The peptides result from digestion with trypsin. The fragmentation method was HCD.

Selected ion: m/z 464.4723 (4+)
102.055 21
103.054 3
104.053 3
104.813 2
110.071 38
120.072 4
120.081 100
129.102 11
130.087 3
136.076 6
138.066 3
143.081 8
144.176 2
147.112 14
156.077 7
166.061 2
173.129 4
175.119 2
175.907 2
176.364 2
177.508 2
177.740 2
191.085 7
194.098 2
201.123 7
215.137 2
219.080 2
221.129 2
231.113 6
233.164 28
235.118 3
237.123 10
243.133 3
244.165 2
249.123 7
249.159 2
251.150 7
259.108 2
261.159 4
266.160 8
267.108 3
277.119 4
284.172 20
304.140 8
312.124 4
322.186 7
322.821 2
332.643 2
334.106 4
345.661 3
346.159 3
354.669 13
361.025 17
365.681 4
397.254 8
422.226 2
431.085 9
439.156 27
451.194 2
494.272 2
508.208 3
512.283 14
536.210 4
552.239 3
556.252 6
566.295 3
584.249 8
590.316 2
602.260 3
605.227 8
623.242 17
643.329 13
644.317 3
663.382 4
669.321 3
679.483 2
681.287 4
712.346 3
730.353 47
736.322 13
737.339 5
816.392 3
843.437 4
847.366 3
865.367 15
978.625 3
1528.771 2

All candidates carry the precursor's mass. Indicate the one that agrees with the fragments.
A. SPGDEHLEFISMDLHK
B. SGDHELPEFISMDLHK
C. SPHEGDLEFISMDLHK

Answer: C
b and y ions matched to peaks: 13 for A, 11 for B and 15 for C.

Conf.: 99%
Interpreted peaks:
102.055: imm(E)
104.053: imm(M)
110.071: imm(H)
120.081: imm(F)
129.102: y1-H2O
130.087: y1-NH3
147.112: y1
173.129: internal IS-CO
191.085: internal SM-CO
201.123: internal IS
215.137: internal LE-CO
219.080: internal SM
233.164: internal FI-CO
235.118: internal PH
243.133: internal LE
249.123: internal EF-CO
251.150: internal LH
259.108: internal EF-H2O
261.159: internal FI
266.160: y2-H2O
267.108: internal HE
277.119: internal EF
284.172: y2
304.140: b3-H2O
312.124: b6^2
334.106: internal SMD
365.681: y6^2
397.254: y3
422.226: y7^2
439.156: internal HEGD
451.194: b4
494.272: y4-H2O
508.208: b5
512.283: y4
536.210: internal PHEGD
605.227: b6-H2O
623.242: b6
643.329: y5
712.346: y6-H2O
730.353: y6
736.322: b7
843.437: y7
847.366: b8-H2O
865.367: b8